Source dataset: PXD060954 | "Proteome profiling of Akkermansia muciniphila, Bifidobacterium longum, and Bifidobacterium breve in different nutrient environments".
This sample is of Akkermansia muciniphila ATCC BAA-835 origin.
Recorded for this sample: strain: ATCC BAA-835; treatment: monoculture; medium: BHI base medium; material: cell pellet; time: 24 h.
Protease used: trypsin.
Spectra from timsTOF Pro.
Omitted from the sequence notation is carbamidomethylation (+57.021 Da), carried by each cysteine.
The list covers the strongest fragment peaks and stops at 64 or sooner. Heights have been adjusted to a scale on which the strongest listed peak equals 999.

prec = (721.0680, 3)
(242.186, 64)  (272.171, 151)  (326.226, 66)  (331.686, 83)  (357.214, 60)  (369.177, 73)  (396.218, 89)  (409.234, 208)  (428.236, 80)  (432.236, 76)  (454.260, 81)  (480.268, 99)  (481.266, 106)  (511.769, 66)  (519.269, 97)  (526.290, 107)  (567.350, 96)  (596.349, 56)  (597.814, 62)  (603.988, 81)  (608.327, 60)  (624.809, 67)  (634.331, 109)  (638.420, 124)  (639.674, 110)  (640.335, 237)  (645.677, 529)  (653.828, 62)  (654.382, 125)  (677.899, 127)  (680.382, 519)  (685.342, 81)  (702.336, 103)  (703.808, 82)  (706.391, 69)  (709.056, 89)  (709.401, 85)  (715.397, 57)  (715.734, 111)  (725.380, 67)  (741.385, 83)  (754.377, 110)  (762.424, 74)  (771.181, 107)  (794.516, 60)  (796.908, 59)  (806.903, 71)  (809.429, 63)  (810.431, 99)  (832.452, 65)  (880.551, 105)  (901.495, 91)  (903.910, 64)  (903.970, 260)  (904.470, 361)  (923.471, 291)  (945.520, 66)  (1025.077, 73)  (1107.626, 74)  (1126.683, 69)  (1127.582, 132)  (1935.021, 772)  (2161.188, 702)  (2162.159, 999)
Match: LIKPVEISSGTLNESIAHPR (0.99)
PTMs: none
Chemical formula: C95H161N27O30
Monoisotopic mass: 2160.1903 Da
Mass error: -3.7 ppm
Intensity explained: 50%
Taxon: Akkermansia muciniphila
Measured neutral mass: 2160.182 Da
Annotation: 272.171 y2 | 331.686 y6-H2O^2 | 409.234 y3 | 480.268 y4 | 526.290 int. PVEIS | 597.814 y11^2 | 645.677 y18^3 | 680.382 y6 | 715.397 prec-NH3^3 | 715.734 prec-NH3^3 isotope | 741.385 y14^2 | 796.908 y15-H2O^2 | 809.429 y7 | 880.551 b8 | 903.970 y17^2 | 904.470 y17^2 isotope | 923.471 y8 | 945.520 b18^2 | 1935.021 y18 | 2161.188 prec